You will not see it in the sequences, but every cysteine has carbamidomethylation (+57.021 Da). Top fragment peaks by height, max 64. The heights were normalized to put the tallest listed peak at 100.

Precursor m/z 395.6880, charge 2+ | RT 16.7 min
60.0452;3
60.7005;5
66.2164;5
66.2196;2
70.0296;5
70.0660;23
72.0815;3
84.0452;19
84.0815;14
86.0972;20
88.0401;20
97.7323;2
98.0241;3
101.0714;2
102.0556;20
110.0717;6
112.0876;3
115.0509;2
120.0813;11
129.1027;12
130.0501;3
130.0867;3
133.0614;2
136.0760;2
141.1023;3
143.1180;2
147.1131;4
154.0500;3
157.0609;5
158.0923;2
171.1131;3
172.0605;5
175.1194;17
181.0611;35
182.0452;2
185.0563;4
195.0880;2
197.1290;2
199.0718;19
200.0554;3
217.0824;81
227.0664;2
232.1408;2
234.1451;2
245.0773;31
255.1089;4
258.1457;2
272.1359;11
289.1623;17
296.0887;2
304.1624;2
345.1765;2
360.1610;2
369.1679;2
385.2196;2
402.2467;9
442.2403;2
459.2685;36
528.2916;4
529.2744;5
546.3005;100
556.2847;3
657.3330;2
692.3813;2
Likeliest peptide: DESGLNR
Estimated probability: 98%
Mods: none | Molecular formula: C30H51N11O14 | Share of listed intensity explained: 65% | Backbone bonds with an ion: 5 of 6 | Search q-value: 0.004
Assignments: 175.1194: y1, 289.1623: y2, 402.2467: y3, 459.2685: y4, 546.3005: y5, 245.0773: b2, 158.0923: y1-17, 272.1359: y2-17, 385.2196: y3-17, 442.2403: y4-17, 528.2916: y5-18, 529.2744: y5-17, 657.3330: y6-18, 227.0664: b2-18, 88.0401: a1, 217.0824: a2, 143.1180: GL-28 internal, 171.1131: GL internal, 258.1457: SGL internal, 60.0452: S immonium, 84.0452: E-18 immonium, 86.0972: L/I immonium, 102.0556: E immonium, 112.0876: R-17 immonium

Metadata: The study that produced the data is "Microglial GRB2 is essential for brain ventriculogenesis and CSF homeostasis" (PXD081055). The sample comes from Mus musculus. Experimental condition: material: whole brain; genotype: wild type (Grb2 fl/fl control). Digested with trypsin. The spectra come from Q Exactive Plus, and fragmentation was by HCD.